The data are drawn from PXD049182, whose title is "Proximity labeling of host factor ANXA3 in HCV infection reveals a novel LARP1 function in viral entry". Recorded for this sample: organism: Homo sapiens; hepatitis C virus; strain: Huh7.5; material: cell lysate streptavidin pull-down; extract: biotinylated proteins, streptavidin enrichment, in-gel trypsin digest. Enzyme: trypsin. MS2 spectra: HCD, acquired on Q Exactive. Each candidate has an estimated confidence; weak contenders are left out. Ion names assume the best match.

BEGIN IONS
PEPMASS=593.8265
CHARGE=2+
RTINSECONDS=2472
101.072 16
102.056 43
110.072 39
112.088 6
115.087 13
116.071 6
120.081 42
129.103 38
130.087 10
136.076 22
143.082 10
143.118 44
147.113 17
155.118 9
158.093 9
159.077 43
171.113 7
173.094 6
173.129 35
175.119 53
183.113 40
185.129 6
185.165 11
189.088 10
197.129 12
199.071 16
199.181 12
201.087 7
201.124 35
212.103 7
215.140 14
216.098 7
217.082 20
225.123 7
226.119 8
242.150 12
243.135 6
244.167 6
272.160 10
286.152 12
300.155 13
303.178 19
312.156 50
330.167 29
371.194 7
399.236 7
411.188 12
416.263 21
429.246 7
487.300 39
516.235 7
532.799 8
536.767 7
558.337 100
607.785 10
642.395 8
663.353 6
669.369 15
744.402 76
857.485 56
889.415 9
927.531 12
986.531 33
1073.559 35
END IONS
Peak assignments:
m/z 175.119: y1
m/z 303.178: y2
m/z 416.263: y3
m/z 487.300: y4
m/z 558.337: y5
m/z 744.402: y6
m/z 857.485: y7
m/z 429.246: y7^2
m/z 986.531: y8
m/z 1073.559: y9
m/z 201.124: b2
m/z 330.167: b3
m/z 158.093: y1-17
m/z 286.152: y2-17
m/z 399.236: y3-17
m/z 183.113: b2-18
m/z 312.156: b3-18
m/z 173.129: a2
m/z 115.087: int AA-28
m/z 143.082: int AA
m/z 185.129: int AL
m/z 189.088: int SE-28
m/z 199.071: int SE-18
m/z 215.140: int EL-28
m/z 217.082: int SE
m/z 225.123: int EL-18
m/z 242.150: int LQ
m/z 243.135: int EL
m/z 272.160: int LE(+57.02)-28
m/z 300.155: int LE(+57.02)
m/z 371.194: int LE(+57.02)A
m/z 516.235: int SELE(+57.02)
m/z 101.072: Imm-Q
m/z 102.056: Imm-E
m/z 112.088: Imm-R-17
Match: LSELE(+57.02)AALQR, probable
Monoisotopic mass: 1185.6354 Da | Mass error: +2.6 ppm | Explained intensity: 67% | Bonds covered: 9 of 9 | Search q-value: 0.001 | Measured neutral mass: 1185.638 Da